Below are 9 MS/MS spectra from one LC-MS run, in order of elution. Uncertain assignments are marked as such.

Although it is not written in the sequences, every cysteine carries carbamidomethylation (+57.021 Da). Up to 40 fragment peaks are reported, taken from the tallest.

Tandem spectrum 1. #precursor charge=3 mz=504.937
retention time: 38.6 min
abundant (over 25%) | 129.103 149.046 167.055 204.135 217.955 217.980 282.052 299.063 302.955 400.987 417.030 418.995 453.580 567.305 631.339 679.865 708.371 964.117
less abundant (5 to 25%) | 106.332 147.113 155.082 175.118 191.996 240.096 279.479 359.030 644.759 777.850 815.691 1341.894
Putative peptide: unidentified

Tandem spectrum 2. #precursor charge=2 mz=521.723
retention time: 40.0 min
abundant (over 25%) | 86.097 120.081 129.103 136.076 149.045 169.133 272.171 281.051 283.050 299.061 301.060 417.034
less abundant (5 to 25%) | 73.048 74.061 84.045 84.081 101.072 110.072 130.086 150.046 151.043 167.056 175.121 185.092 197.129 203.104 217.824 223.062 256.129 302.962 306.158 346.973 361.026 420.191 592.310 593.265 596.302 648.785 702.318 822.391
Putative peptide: not identified

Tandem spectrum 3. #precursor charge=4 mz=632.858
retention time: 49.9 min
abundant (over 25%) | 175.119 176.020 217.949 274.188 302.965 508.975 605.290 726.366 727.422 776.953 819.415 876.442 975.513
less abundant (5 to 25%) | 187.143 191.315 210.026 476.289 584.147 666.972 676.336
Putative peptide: none found

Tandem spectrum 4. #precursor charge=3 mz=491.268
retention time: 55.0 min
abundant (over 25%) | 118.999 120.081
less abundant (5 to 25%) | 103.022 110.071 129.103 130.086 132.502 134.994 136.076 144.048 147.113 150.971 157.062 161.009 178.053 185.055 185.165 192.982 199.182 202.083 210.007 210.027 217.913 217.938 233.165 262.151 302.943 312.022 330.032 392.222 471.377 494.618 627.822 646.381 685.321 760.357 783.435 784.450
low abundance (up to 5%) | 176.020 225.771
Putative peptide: SNNIFLHEGLTVK (fairly confident)
Marked peaks: 110.071 (immonium H), 120.081 (immonium F), 129.103 (y1-H2O), 130.086 (y1-NH3), 147.113 (y1), 185.055 (b2-NH3), 202.083 (b2), 392.222 (y7 2+), 646.381 (y6), 783.435 (y7)

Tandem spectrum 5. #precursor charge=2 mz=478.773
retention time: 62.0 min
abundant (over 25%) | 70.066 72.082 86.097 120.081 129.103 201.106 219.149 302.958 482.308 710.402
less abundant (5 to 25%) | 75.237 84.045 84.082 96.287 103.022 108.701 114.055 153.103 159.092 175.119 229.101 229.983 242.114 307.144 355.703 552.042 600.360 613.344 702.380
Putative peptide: VFPMPLPR (leaning)
Marked peaks: 70.066 (immonium P), 72.082 (immonium V), 86.097 (immonium L/I), 120.081 (immonium F), 175.119 (y1), 201.106 (int(PM-CO)), 219.149 (a2), 229.101 (int(PM)), 355.703 (y6 2+), 482.308 (y4), 613.344 (y5), 710.402 (y6)

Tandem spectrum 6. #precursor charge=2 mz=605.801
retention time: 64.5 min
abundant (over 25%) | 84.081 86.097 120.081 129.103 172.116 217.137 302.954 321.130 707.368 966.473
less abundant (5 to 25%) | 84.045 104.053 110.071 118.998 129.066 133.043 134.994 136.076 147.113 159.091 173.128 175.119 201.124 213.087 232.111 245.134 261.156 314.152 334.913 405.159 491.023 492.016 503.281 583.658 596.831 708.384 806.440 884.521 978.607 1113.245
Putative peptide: unidentified

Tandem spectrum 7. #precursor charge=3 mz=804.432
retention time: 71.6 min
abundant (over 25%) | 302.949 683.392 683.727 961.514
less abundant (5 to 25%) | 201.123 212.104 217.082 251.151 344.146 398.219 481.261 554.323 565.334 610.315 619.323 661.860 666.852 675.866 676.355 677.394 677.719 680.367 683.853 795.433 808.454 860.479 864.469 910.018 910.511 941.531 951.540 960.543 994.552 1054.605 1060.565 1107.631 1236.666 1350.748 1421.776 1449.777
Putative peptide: unassigned

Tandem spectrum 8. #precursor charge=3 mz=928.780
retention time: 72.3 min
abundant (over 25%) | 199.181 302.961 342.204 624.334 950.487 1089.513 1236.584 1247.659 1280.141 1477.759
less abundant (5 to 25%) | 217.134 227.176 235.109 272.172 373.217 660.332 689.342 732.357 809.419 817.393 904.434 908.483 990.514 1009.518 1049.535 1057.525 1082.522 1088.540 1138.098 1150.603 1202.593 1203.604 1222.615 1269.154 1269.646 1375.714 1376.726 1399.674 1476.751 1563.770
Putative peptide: unidentified

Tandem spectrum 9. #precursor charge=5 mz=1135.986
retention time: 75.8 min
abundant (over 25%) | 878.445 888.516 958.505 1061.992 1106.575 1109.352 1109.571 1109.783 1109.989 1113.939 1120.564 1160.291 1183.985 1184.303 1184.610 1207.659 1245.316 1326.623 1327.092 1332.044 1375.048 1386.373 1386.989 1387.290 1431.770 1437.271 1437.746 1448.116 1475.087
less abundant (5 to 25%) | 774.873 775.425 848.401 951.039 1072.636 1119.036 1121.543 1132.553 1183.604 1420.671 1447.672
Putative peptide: none found

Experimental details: Taxonomy: Homo sapiens. Affinity purification–mass spectrometry to identify interaction partners of the histone acetyltransferase KAT6A. FLAG-HA-tagged wild-type KAT6A, a winged helix WH1 KQ-AA DNA-binding mutant and a FLAG-HA-GFP control were stably expressed in HEK293 cells and immunoprecipitated, in biological triplicates. Conditions of this sample: strain: HEK293; material: cells; extract: FLAG immunoprecipitation. The protein sample was treated with trypsin for digestion. Data were collected with HCD fragmentation on Q Exactive HF.